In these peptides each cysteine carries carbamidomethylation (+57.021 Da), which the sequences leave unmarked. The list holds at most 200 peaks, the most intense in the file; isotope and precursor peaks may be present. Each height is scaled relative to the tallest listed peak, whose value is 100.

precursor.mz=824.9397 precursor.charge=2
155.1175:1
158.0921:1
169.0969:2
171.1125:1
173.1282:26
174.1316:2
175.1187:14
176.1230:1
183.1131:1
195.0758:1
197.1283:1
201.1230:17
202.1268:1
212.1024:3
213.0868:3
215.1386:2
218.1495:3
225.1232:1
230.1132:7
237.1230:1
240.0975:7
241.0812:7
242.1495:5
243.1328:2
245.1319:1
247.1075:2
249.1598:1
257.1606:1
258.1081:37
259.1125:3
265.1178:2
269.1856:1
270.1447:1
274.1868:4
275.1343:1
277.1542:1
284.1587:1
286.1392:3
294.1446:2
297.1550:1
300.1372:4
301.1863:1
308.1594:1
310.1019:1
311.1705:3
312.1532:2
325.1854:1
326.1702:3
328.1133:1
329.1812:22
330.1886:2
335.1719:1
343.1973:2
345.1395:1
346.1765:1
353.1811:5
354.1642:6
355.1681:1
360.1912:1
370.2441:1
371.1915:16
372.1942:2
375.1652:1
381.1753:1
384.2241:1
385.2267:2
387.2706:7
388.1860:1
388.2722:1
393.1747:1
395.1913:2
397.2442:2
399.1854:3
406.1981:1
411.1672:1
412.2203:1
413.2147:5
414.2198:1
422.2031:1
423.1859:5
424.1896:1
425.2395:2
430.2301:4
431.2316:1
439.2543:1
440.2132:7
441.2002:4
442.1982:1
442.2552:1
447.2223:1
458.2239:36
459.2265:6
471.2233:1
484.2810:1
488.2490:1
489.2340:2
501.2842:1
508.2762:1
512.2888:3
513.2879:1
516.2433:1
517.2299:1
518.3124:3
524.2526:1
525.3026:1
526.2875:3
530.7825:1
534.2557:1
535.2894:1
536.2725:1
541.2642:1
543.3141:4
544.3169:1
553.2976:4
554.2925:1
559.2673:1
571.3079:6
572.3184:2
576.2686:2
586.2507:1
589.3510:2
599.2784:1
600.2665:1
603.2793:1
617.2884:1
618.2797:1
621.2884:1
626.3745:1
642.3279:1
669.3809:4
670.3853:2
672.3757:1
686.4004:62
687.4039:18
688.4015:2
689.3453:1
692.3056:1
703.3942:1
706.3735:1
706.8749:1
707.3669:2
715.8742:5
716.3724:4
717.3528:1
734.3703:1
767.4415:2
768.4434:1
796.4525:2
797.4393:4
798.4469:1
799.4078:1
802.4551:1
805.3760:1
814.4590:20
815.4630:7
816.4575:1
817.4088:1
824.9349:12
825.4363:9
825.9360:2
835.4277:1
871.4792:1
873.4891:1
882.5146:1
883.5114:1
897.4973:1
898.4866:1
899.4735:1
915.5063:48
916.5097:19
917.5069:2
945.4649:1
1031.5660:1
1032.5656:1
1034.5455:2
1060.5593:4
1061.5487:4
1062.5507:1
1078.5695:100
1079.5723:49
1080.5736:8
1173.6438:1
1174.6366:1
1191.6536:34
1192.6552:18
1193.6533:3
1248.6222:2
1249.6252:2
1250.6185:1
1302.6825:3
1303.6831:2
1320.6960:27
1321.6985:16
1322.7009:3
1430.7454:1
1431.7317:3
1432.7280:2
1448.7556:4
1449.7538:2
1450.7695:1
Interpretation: SLQEIYTQPAMLVR (near certain)
Calculated mass: 1647.8654 Da
Intensity explained: 86%
Bonds covered: 12 of 13
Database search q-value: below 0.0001
From protein: DNA gyrase subunit B (gyrB, Q5LWU8)
Species: Ruegeria pomeroyi
Precursor neutral mass: 1647.865 Da
Order taken from the database: S1-L2
Labelled peaks:
m/z 175.1187: y(1)
m/z 274.1868: y(2)
m/z 387.2706: y(3)
m/z 518.3124: y(4)
m/z 589.3510: y(5)
m/z 686.4004: y(6)
m/z 814.4590: y(7)
m/z 915.5063: y(8)
m/z 1078.5695: y(9)
m/z 1191.6536: y(10)
m/z 1320.6960: y(11)
m/z 1448.7556: y(12)
m/z 201.1230: b(2)
m/z 329.1812: b(3)
m/z 458.2239: b(4)
m/z 571.3079: b(5)
m/z 734.3703: b(6)
m/z 158.0921: y(1)-NH3
m/z 257.1606: y(2)-NH3
m/z 370.2441: y(3)-NH3
m/z 501.2842: y(4)-NH3
m/z 572.3184: y(5)-NH3
m/z 669.3809: y(6)-NH3
m/z 797.4393: y(7)-NH3
m/z 897.4973: y(8)-H2O
m/z 898.4866: y(8)-NH3
m/z 1060.5593: y(9)-H2O
m/z 1061.5487: y(9)-NH3
m/z 530.7825: y(9)-H2O²⁺
m/z 1173.6438: y(10)-H2O
m/z 1174.6366: y(10)-NH3
m/z 1302.6825: y(11)-H2O
m/z 1430.7454: y(12)-H2O
m/z 1431.7317: y(12)-NH3
m/z 715.8742: y(12)-H2O²⁺
m/z 183.1131: b(2)-H2O
m/z 311.1705: b(3)-H2O
m/z 312.1532: b(3)-NH3
m/z 440.2132: b(4)-H2O
m/z 441.2002: b(4)-NH3
m/z 553.2976: b(5)-H2O
m/z 817.4088: b(7)-H2O
m/z 945.4649: b(8)-H2O
m/z 173.1282: a(2)
m/z 301.1863: a(3)
m/z 430.2301: a(4)
m/z 543.3141: a(5)
m/z 706.3735: a(6)
m/z 824.9349: precursor²⁺
m/z 169.0969: PA internal
m/z 212.1024: TQ-H2O internal
m/z 215.1386: EI-CO internal
m/z 225.1232: EI-H2O internal
m/z 230.1132: TQ internal
m/z 237.1230: YT-CO internal
m/z 240.0975: QE-H2O internal
m/z 242.1495: LQ internal
m/z 243.1328: EI internal
m/z 245.1319: ML internal
m/z 247.1075: YT-H2O internal
m/z 249.1598: IY-CO internal
m/z 258.1081: QE internal
m/z 265.1178: YT internal
m/z 277.1542: IY internal
m/z 297.1550: QPA internal
m/z 300.1372: PAM internal
m/z 353.1811: LQE-H2O internal
m/z 371.1915: LQE internal
m/z 375.1652: YTQ-H2O internal
m/z 388.1860: EIY-H2O internal
m/z 393.1747: YTQ internal
m/z 406.1981: EIY internal
m/z 512.2888: PAMLV internal
m/z 534.2557: QEIY internal
m/z 174.1316: a(2) 13C
m/z 176.1230: y(1) 13C
m/z 202.1268: b(2) 13C
m/z 259.1125: QE internal 13C
m/z 372.1942: LQE internal 13C
m/z 388.2722: y(3) 13C
m/z 431.2316: a(4) 13C
m/z 459.2265: b(4) 13C
m/z 513.2879: PAMLV internal 13C
m/z 544.3169: a(5) 13C
m/z 670.3853: y(6)-NH3 13C
m/z 687.4039: y(6) 13C
m/z 688.4015: y(6) 13C2
m/z 716.3724: y(12)-H2O²⁺ 13C
m/z 798.4469: y(7)-NH3 13C
m/z 815.4630: y(7) 13C
m/z 825.4363: precursor²⁺ 13C
m/z 825.9360: precursor²⁺ 13C2
m/z 916.5097: y(8) 13C
m/z 917.5069: y(8) 13C2
m/z 1062.5507: y(9)-NH3 13C
m/z 1079.5723: y(9) 13C
m/z 1080.5736: y(9) 13C2
m/z 1192.6552: y(10) 13C
m/z 1193.6533: y(10) 13C2
m/z 1303.6831: y(11)-H2O 13C
m/z 1321.6985: y(11) 13C
m/z 1322.7009: y(11) 13C2
m/z 1432.7280: y(12)-NH3 13C
m/z 1449.7538: y(12) 13C
m/z 1450.7695: y(12) 13C2

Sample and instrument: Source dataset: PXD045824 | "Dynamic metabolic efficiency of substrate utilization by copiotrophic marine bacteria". Species listed for the study: Alteromonas macleodii and Ruegeria pomeroyi DSS-3. Protease: trypsin. Instrument of acquisition: Orbitrap Fusion.